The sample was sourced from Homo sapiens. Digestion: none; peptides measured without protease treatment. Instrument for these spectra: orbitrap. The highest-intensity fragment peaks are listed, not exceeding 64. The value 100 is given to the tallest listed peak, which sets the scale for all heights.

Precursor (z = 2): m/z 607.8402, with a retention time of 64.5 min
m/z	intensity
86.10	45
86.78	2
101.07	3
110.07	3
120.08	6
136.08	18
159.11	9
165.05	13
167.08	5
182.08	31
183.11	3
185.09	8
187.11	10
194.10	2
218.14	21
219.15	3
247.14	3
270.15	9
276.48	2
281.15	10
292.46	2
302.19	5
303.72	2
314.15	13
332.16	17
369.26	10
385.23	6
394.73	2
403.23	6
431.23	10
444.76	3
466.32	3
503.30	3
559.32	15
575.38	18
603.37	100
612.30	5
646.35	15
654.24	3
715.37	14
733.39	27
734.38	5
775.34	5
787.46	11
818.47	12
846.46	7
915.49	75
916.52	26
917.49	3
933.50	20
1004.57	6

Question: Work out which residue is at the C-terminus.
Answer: It is tyrosine (Y).

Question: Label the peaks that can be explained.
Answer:
y1 +Y	182.08
y2 +V	281.15
y5 +PSF	612.30
b3 +RVL	369.26
b4 +P	466.32
b5 +H	603.37
b5++	302.19
b7 +PS	787.46
b7-H2O++	385.23
b8-H2O	916.52
b8-NH3	917.49
a5	575.38
internal PS-H2O	167.08
internal PS	185.09
internal FV-CO	219.15
internal FV	247.14
internal PSF-H2O	314.15
internal PSF	332.16
internal PSFV	431.23
Imm-L/I	86.10
Imm-H	110.07
Imm-F	120.08
Imm-Y	136.08

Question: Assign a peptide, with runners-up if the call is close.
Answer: RVLPHPSFVY (confidence 99%)

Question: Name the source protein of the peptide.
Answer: Jouberin (AHI1, Q8N157), residues 692 to 701.

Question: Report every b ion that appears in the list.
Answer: b3, b4, b5 and b7.

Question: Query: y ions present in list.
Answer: y1, y2 and y5.

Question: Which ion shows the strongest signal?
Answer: m/z 603.37 represents b5, namely the first 5 residues (RVLPH), charge 1+.